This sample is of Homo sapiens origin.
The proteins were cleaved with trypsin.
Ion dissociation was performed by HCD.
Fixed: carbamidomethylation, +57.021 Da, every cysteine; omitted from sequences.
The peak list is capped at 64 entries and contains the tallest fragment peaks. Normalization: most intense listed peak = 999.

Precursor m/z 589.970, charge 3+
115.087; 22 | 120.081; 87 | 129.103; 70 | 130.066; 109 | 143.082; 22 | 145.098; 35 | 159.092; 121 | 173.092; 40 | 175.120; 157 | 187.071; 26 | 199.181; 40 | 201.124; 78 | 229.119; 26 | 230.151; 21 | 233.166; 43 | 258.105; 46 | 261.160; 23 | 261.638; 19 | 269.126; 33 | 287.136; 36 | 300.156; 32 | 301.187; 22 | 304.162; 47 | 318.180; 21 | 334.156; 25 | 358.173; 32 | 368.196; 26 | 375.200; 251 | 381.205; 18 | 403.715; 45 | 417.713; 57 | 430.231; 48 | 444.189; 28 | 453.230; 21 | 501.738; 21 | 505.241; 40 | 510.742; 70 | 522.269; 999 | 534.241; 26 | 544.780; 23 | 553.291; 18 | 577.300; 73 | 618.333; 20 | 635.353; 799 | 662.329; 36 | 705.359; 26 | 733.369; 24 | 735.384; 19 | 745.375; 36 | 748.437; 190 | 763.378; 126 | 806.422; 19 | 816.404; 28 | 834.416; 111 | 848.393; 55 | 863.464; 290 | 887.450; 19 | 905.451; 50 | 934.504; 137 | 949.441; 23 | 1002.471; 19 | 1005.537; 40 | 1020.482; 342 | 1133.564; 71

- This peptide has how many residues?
  Residues: 15.

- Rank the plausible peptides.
  - ATKEFWAADIIFAER, 90%

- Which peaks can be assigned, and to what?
  y1 175.120, y2 304.162, y3 375.200, y4 522.269, y4^2 261.638, y5 635.353, y5^2 318.180, y6 748.437, y7 863.464, y8 934.504, y9 1005.537, b2 173.092, b3 301.187, b4 430.231, b5 577.300, b6 763.378, b7 834.416, b7^2 417.713, b8 905.451, b8^2 453.230, b9 1020.482, b9^2 510.742, b10 1133.564, y2-17 287.136, y3-17 358.173, y4-17 505.241, b6-18 745.375, b7-18 816.404, b8-18 887.450, b9-18 1002.471, b9-18^2 501.738, a2 145.098, a6 735.384, a7 806.422, internal AA-28 115.087, internal AA 143.082, internal AD 187.071, internal DI-28 201.124, internal DI 229.119, internal TK 230.151, internal IF-28 233.166, internal IF 261.160, internal ADI 300.156, internal FW 334.156, internal WAAD 444.189, immonium F 120.081, immonium W 159.092

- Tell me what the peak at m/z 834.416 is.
  m/z 834.416 is assigned as b7, that is, the first 7 residues (ATKEFWA), charge 1+.

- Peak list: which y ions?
  y1, y2, y3, y4, y5, y6, y7, y8 and y9.